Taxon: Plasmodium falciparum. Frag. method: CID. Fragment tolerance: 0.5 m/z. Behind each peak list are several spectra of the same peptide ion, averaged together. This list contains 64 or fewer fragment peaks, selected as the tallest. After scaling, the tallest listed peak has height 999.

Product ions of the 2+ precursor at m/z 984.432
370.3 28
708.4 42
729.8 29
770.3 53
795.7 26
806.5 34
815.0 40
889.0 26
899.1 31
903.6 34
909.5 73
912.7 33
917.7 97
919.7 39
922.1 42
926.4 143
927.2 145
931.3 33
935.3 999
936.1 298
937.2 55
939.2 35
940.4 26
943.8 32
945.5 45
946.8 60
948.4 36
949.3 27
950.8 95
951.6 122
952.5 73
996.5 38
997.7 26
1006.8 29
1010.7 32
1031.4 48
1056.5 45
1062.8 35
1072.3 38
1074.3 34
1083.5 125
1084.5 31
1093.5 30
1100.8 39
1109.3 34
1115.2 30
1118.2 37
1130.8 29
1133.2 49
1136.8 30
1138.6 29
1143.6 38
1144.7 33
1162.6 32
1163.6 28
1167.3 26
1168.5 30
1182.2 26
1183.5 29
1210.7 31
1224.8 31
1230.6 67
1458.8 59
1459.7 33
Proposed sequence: QLTS(ph)PMFSSNSYGNINK - fair; else QLT(ph)SPMFSSNSYGNINK - speculative
Same sequence; the site is what is uncertain.
Fragment matches, assuming the first: y6 (708.4) | y8 (909.5) | precursor-H3PO4++ (935.3) | y9 (996.5) | y10 (1083.5) | y10 13C (1084.5) | b11-H3PO4 (1162.6) | b11-H3PO4 13C (1163.6) | y11 (1230.6) | y13 (1458.8) | y13 13C (1459.7)